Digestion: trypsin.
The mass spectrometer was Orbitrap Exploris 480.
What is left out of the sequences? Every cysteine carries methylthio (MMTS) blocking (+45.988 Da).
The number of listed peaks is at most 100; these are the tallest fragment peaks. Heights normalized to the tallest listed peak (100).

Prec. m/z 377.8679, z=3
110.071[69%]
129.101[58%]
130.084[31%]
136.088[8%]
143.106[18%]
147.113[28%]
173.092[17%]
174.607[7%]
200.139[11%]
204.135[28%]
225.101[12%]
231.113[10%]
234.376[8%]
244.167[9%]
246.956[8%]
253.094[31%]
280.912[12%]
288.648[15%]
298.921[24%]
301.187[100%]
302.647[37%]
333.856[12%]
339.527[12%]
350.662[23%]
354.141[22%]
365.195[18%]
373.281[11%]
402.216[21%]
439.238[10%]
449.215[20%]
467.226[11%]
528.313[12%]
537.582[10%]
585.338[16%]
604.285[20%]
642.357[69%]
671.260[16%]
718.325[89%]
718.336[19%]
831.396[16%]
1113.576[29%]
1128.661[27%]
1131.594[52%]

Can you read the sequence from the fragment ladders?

The precursor at m/z 377.8679 with charge 3+ has a neutral mass of 1130.582 Da.

y fragments, read from the C-terminus, starting with one water and one proton (19.018):
y1 147.113: +128.095 = K
y2 204.135: +57.022 = G
y3 301.187: +97.052 = P
y5 528.313: +227.126 = tentatively A + R, or L/I + N, or Q + V, order unknown
From the final y ion to the whole peptide (MH+): 603.28 = a gap of unknown composition

b fragments, read from the N-terminus, starting with one proton (1.007):
b2 253.094: +252.087 = tentatively D + H, order unknown
b3 354.141: +101.047 = T
b4 467.226: +113.085 = L/I
b5 604.285: +137.059 = H
b6 718.325: +114.040 = N

From b 718.325, y 301.187 and the neutral mass: 113.08 = L/I

Sequence with mass gaps: [252.087]TLHNLPGK. L is written for L/I.

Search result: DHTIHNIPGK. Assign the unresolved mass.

DH weighs 252.086, for the gap of 252.087.
The peptide's calculated mass is 1130.583 Da.

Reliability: 99%
Labelled peaks: 110.071 imm(H) | 129.101 y1-18 | 147.113 y1 | 204.135 y2 | 225.101 a2 | 253.094 b2 | 301.187 y3 | 302.647 b5^2 | 339.527 y9^3 | 350.662 b6-18^2 | 354.141 b3 | 365.195 int. IHN | 449.215 b4-18 | 467.226 b4 | 528.313 y5 | 604.285 b5 | 718.325 b6 | 1131.594 precursor